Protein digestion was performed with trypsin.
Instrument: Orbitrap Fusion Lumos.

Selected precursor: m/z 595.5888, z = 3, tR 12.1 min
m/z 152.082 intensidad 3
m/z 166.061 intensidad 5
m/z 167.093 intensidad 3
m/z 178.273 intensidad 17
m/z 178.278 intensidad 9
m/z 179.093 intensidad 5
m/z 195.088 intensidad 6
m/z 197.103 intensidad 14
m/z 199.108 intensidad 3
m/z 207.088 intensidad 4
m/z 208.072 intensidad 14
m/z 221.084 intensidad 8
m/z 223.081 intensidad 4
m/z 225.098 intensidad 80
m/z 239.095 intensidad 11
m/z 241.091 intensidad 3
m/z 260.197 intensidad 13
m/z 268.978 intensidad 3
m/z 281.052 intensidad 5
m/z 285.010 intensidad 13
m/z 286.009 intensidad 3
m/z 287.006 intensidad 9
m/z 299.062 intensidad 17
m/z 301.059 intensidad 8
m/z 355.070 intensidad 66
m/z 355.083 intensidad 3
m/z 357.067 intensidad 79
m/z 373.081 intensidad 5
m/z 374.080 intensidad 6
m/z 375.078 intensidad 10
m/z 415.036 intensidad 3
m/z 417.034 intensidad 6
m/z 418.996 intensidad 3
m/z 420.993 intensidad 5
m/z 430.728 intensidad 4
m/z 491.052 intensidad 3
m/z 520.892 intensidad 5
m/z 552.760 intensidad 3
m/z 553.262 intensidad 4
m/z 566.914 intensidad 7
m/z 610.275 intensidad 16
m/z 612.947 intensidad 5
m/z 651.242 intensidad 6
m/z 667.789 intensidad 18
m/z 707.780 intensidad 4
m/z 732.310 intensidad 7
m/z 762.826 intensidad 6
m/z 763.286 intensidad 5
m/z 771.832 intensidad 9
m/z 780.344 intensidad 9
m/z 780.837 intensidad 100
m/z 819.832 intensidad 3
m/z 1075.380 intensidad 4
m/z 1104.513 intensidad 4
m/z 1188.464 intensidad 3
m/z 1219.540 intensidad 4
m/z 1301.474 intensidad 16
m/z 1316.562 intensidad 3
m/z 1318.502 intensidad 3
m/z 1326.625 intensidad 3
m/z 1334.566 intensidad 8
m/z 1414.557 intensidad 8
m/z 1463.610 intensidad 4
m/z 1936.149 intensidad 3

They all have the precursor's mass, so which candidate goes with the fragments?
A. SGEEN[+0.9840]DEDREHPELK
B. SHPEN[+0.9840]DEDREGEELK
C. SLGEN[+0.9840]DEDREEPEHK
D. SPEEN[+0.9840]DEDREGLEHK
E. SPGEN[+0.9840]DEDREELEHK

Candidate B: SHPEN[+0.9840]DEDREGEELK. Counting the matched b and y ions gives 3 for A, 14 for B, 1 for C, 1 for D and 1 for E.

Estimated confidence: 0.99
Peak annotations:
780.837 y13^2
225.098 b2
667.789 y11^2
610.275 y10^2
197.103 a2
260.197 y2
771.832 y13-18^2
1334.566 y11
732.310 y12^2
763.286 b13^2
520.892 y13^3
1463.610 y12
207.088 b2-18
430.728 y7^2
1104.513 y9
1219.540 y10
553.262 y9^2 isotope
819.832 b14^2
1316.562 y11-18
552.760 y9^2